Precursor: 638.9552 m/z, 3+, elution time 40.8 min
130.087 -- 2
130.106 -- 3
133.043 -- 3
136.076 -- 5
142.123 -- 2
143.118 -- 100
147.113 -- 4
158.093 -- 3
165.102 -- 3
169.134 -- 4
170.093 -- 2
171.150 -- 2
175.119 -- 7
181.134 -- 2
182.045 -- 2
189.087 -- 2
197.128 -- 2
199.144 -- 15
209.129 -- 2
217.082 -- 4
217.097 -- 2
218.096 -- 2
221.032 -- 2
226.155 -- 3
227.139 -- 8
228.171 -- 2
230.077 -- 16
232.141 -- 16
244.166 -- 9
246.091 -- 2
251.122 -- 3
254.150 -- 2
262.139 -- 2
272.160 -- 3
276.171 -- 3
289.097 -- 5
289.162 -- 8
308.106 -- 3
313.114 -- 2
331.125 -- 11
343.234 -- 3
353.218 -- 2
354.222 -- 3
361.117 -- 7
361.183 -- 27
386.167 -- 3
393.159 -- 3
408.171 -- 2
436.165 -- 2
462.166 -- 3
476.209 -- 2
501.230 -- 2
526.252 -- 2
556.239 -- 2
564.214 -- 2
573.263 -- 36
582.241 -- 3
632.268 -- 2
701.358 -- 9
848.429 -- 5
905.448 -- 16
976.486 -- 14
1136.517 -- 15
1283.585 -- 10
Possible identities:
1) (+57.02)-ITDNMFC(+57.02)AGFKPDEGR: 75%
Peaks accounted for: 143.118 a1 | 573.263 y5 | 361.183 y3 | 232.141 y2 | 905.448 y8 | 230.077 int(DN) | 1136.517 y10 | 976.486 y9 | 331.125 int(TDN) | 1283.585 y11 | 701.358 y6 | 244.166 a2 | 361.117 int(DNM) | 175.119 y1 | 848.429 y7 | 289.097 int(C(+57.02)AG) | 217.082 int(TD) | 272.160 b2 | 226.155 int(KP) | 133.043 Imm-C(cam) | 158.093 y1-NH3 | 308.106 int(FC(+57.02)) | 462.166 int(TDNM) | 276.171 int(FK) | 393.159 int(NMF) | 313.114 int(TDN-H2O) | 218.096 int(NM-CO) | 246.091 int(NM) | 556.239 y5-NH3 | 501.230 b4 | 436.165 int(FC(+57.02)AG) | 632.268 b5 | 476.209 y4 | 254.150 b2-H2O | 189.087 int(TD-CO)

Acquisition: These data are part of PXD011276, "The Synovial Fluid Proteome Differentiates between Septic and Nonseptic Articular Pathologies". The sample originates from Equus caballus. Recorded for this sample: material: synovial fluid; health: osteochondrosis; extract: ProteoMiner low-abundance protein enrichment, on-bead tryptic digest. The protease used was trypsin. Acquisition instrument: Q Exactive.